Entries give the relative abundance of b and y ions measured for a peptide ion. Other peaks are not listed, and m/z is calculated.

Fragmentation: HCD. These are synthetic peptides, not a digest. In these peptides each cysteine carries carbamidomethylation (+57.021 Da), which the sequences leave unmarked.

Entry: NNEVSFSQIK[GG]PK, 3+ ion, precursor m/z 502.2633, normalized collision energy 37
147.113 43 y1
229.093 44 b2
244.166 100 y2
358.136 49 b3
457.204 11 b4
486.303 95 y3
544.236 12 b5
599.388 43 y4
727.446 13 y5
814.478 26 y6
961.547 3 y7
1048.579 8 y8

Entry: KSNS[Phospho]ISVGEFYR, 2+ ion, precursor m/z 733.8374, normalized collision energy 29
175.119 13 y1
216.134 10 b2
330.177 13 b3
338.182 6 y2
485.251 18 y3
614.293 5 y4
671.315 48 y5
770.383 28 y6
796.360 6 b7
857.415 100 y7
970.499 36 y8
982.424 6 b9
1137.498 8 y9
1251.541 5 y10
1338.573 10 y11

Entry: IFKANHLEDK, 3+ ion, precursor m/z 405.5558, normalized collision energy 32
147.113 100 y1
261.160 14 b2
262.140 100 y2
321.166 9 y5(2+)
389.255 3 b3
391.182 36 y3
477.264 4 b8(2+)
477.754 52 y8(2+)
504.266 71 y4
551.288 57 y9(2+)
641.325 70 y5
711.394 16 b6
954.500 16 y8